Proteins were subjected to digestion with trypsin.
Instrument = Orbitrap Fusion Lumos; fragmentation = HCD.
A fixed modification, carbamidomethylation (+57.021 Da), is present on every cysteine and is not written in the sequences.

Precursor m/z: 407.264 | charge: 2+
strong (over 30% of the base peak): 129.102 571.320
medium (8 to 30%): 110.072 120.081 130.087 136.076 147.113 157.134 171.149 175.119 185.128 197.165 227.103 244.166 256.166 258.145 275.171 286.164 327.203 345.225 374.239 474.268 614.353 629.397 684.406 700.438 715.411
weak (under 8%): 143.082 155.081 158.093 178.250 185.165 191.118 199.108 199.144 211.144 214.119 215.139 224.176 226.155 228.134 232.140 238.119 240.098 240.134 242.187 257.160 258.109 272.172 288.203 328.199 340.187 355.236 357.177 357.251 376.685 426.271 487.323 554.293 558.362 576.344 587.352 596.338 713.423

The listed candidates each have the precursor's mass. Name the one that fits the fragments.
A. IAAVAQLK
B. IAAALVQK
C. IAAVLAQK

B

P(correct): 99%
Fragment matches: 129.10 (y_1-H2O), 244.17 (y_4²⁺), 157.13 (a_2), 700.44 (y_7), 629.40 (y_6), 147.11 (y_1), 185.13 (b_2), 258.15 (y_2-NH3), 275.17 (y_2), 256.17 (b_3), 130.09 (y_1-NH3), 327.20 (b_4), 374.24 (y_3), 257.16 (y_2-H2O), 558.36 (y_5), 214.12 (AAA internal), 487.32 (y_4), 355.24 (AALV internal)